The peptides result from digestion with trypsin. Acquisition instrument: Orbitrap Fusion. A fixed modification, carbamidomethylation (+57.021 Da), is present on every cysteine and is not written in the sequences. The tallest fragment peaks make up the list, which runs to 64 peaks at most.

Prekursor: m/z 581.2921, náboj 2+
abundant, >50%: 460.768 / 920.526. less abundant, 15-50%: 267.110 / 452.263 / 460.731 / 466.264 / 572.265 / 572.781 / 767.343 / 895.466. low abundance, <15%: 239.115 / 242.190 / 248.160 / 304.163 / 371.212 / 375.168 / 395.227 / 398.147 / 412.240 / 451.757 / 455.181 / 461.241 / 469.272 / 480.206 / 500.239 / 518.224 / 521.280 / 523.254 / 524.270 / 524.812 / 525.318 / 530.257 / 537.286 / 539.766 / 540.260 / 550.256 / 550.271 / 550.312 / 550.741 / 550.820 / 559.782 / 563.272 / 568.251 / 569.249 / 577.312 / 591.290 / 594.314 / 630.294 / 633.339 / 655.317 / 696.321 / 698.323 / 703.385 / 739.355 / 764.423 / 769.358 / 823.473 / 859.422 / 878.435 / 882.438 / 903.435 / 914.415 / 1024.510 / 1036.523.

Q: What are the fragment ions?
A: y2+ +TK = 248.160, y3+ +F = 395.227, y4+ +A = 466.264, y7+ +GIQ = 764.423, y8+ +M = 895.466, y9+ +E = 1024.510, b2+ +HE = 267.110, b3+ +M = 398.147, b5+ +GI = 568.251, b7+ +QA = 767.343, b8+ +F = 914.415, y8-NH3+ = 878.435, b7-H2O++ = 375.168, a2+ = 239.115, a5+ = 540.260, a7+ = 739.355, precursor-NH3++ = 572.781

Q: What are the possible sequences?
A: HEMGIQAFTK, probability 0.90

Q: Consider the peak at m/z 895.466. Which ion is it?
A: The signal at m/z 895.466 is annotated y8+: the last 8 residues (MGIQAFTK), charge 1+.

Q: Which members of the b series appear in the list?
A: b2, b3, b5, b7 and b8.

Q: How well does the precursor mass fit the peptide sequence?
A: m/z (calc) = 581.2897; error = +4.1 ppm.